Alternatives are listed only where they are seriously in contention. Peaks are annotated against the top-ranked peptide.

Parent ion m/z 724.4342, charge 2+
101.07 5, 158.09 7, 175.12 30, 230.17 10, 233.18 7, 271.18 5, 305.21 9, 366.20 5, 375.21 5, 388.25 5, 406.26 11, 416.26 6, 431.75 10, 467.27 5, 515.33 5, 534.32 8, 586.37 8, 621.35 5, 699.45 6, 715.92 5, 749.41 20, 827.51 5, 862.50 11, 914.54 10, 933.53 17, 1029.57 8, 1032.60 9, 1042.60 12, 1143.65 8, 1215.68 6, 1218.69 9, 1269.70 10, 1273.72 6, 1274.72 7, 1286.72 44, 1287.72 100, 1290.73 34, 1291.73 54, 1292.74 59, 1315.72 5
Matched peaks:
mz,ion
175.12,y1 +R
416.26,y3 +QI
515.33,y4 +V
586.37,y5 +A
699.45,y6 +L
827.51,y7 +Q
914.54,y8 +S
1042.60,y9 +Q
406.26,b1 +(+304.21)-T
534.32,b2 +Q
621.35,b3 +S
749.41,b4 +Q
862.50,b5 +L
933.53,b6 +A
1032.60,b7 +V
158.09,y1-NH3
271.18,y2-NH3
715.92,parent-NH3++
101.07,imm. Q
305.21,tag ion
Match: (+304.21)-TQSQLAVQIR
Confidence: 99%
Mods: a TMTpro tag on the N-terminus; Molecular formula: C56[13C]7H111N17[15N]2O19; Error: +4.1 ppm; Explained intensity: 33%; Cleavages seen: 8 of 9; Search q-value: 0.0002; Protein's organism: Homo sapiens; Precursor neutral mass: 1446.854 Da; Residues whose order the peaks leave open: Q8-I9

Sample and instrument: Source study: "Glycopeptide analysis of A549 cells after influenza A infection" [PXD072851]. Recorded for this sample: organism: Homo sapiens; influenza A virus; strain: A549; material: cells; fraction: F14. The peptides come from proteins digested with trypsin. Fragmentation | HCD.